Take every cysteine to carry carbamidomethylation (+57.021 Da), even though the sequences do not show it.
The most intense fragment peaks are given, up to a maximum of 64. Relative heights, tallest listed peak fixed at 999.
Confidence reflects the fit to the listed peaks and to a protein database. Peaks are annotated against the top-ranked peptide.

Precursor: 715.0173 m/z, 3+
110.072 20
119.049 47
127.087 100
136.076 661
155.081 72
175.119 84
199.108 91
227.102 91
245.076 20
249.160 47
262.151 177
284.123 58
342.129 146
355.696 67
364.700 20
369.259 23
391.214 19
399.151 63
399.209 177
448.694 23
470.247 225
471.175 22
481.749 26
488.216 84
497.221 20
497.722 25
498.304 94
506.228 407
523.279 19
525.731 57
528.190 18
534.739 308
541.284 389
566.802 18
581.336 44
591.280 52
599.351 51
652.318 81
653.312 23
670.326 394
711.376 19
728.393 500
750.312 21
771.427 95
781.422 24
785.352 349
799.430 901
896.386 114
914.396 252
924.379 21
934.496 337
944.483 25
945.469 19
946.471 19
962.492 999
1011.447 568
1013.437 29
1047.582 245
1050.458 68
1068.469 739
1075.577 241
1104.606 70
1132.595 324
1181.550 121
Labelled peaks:
110.072: Imm-H
127.087: b2-NH3^2
136.076: Imm-Y
155.081: internal GP
175.119: y1
199.108: internal PE-CO
227.102: internal PE
245.076: internal ED
262.151: y2
284.123: internal GPE
342.129: internal PED
355.696: b6-H2O^2
364.700: b6^2
369.259: b3
391.214: b7-H2O^2
399.151: internal GPED
399.209: y3
448.694: y8-H2O^2
470.247: y4
481.749: b8^2
497.221: y9-H2O^2
497.722: y9-H2O^2+i
498.304: b4
506.228: y9^2
525.731: y10-H2O^2
534.739: y10^2
541.284: y5
566.802: b10^2
581.336: b5-H2O
591.280: y11^2
599.351: b5
652.318: y6-H2O
670.326: y6
728.393: b6
781.422: b7-H2O
785.352: y7
799.430: b7
896.386: y8-H2O
914.396: y8
934.496: a8
944.483: b8-H2O
945.469: b8-NH3
946.471: b8-NH3+i
962.492: b8
1011.447: y9
1047.582: a9
1050.458: y10-H2O
1068.469: y10
1075.577: b9
1104.606: a10
1132.595: b10
1181.550: y11
Top hit: RIVETEAYLGPEDEAAHSR
Estimated probability: 99%
Mods: none
Chemical formula: C91H143N27O33
Precursor mass error: -1.9 ppm
Explained intensity: 96%
Source protein: DNA-3-methyladenine glycosylase (MPG, P29372)
Protein positions: 120-138
Precursor neutral mass: 2142.030 Da

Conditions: Taxon: Homo sapiens. The method of fragmentation was HCD.